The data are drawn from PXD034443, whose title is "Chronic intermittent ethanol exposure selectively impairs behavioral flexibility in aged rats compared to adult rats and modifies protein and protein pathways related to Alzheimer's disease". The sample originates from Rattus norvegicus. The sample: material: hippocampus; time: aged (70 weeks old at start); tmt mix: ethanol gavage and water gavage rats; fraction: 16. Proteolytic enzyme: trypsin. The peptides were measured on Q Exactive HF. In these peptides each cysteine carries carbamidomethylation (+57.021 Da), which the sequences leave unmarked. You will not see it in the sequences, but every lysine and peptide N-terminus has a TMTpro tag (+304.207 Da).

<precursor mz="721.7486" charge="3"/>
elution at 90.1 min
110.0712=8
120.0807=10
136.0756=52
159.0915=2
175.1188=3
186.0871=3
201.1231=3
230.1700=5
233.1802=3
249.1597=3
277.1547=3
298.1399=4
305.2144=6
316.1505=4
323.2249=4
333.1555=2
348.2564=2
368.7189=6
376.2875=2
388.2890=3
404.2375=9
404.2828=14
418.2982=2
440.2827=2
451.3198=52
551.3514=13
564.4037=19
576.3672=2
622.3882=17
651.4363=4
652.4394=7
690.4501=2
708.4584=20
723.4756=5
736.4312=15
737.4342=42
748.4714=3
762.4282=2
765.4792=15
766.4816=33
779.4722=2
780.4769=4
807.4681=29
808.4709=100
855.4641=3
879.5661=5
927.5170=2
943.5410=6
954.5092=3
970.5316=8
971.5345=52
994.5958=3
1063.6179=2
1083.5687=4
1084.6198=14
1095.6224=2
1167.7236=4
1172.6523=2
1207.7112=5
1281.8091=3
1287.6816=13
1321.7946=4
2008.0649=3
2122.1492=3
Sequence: VFANAYLSDLGGSIK (confidence 0.99)
Formula: C87[13C]14H161N19[15N]4O28
Precursor mass error: +0.3 ppm
Share of listed intensity explained: 45%
Bond coverage: 11 of 14
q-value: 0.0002
From protein: Aldehyde dehydrogenase 1A1 (Aldh1a1, P51647)
Residues: 114-128
Species: Rattus norvegicus
Neutral mass: 2162.224 Da
Order not fixed by the main ion series: L7-L10
Labelled peaks: 120.0807 is Imm-F, 136.0756 is Imm-Y, 186.0871 is internal AN, 201.1231 is internal LS, 249.1597 is internal YL-CO, 277.1547 is internal YL, 298.1399 is internal LSD-H2O, 305.2144 is intact tag, 316.1505 is internal LSD, 333.1555 is internal FAN, 376.2875 is a1, 404.2828 is b1, 451.3198 is y1, 551.3514 is b2, 564.4037 is y2, 622.3882 is b3, 651.4363 is y3, 690.4501 is y4-H2O, 708.4584 is y4, 736.4312 is b4, 762.4282 is y12-H2O++, 765.4792 is y5, 779.4722 is a5, 807.4681 is b5, 970.5316 is b6